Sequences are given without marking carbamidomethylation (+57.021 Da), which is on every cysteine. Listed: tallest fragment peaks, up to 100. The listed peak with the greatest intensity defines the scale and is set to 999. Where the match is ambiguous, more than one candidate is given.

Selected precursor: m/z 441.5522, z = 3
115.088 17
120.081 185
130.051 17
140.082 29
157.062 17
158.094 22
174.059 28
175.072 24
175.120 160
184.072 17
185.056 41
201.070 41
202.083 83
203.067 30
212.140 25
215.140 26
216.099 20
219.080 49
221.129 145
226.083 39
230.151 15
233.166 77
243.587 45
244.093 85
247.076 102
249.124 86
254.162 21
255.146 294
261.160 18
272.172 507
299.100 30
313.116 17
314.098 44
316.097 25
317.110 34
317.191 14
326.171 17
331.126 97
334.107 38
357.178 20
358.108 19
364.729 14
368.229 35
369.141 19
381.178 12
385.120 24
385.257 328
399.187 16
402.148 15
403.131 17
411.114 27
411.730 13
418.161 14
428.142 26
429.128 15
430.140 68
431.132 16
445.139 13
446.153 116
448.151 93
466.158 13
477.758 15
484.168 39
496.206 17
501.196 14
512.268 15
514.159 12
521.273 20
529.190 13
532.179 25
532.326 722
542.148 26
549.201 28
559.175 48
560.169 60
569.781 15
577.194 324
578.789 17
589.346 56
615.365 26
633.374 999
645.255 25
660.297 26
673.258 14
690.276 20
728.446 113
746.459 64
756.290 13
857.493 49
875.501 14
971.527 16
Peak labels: 175.120 -> y1 +R, 272.172 -> y2 +P, 385.257 -> y3 +I, 532.326 -> y4 +F, 633.374 -> y5 +T, 317.191 -> y5++, 746.459 -> y6 +L, 875.501 -> y7 +E, 247.076 -> b2 +MD, 334.107 -> b3 +S, 448.151 -> b4 +N, 577.194 -> b5 +E, 690.276 -> b6 +L, 158.094 -> y1-NH3, 254.162 -> y2-H2O, 255.146 -> y2-NH3, 368.229 -> y3-NH3, 615.365 -> y5-H2O, 728.446 -> y6-H2O, 364.729 -> y6-H2O++, 857.493 -> y7-H2O, 971.527 -> y8-H2O, 316.097 -> b3-H2O, 430.140 -> b4-H2O, 560.169 -> b5-NH3, 673.258 -> b6-NH3, 219.080 -> a2, 549.201 -> a5, 175.072 -> internal DS-CO, 184.072 -> internal SN-H2O, 185.056 -> internal DS-H2O, 202.083 -> internal SN, 203.067 -> internal DS, 215.140 -> internal LT, 216.099 -> internal NE-CO, 221.129 -> internal TF-CO, 226.083 -> internal NE-H2O, 233.166 -> internal FI-CO, 244.093 -> internal NE, 249.124 -> internal TF, 261.160 -> internal FI, 299.100 -> internal DSN-H2O, 313.116 -> internal SNE-H2O, 317.110 -> internal DSN, 331.126 -> internal SNE, 357.178 -> internal NEL, 446.153 -> internal DSNE, 120.081 -> imm. F
What it could be:
1) MDSNELTFIPR (prob. 0.99)
Molecular formula: C57H91N15O19S
Mass error: +0.9 ppm
Share of listed intensity explained: 85%
Precursor neutral mass: 1321.635 Da
Residues the ladder does not order: M1-D2

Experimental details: The sample material stems from Homo sapiens. Enzymatic digestion was performed using trypsin. MS2 fragmentation method: HCD.